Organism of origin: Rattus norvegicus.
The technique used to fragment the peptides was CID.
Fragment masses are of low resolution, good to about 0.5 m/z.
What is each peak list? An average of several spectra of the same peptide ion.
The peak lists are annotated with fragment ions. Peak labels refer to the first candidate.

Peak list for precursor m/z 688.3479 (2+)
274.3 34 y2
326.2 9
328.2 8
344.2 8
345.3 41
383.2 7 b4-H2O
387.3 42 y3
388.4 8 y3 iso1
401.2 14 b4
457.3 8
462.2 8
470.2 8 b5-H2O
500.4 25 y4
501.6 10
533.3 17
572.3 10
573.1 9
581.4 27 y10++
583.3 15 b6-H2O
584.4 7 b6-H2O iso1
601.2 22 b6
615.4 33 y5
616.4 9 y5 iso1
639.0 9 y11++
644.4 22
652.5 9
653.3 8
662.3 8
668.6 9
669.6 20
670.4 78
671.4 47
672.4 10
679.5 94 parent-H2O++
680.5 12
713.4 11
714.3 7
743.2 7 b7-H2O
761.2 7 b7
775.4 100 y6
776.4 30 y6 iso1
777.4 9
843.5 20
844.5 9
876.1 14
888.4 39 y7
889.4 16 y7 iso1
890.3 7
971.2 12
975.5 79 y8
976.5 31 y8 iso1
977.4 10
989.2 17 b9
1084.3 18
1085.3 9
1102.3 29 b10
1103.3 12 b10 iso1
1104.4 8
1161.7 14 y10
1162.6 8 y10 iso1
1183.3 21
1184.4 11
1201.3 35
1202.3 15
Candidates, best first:
* VDGESLC[+57.0215]DLLVR, probability 99%
Mods: carbamidomethylation on C7; Calculated mass: 1374.6813 Da; Share of listed intensity explained: 57%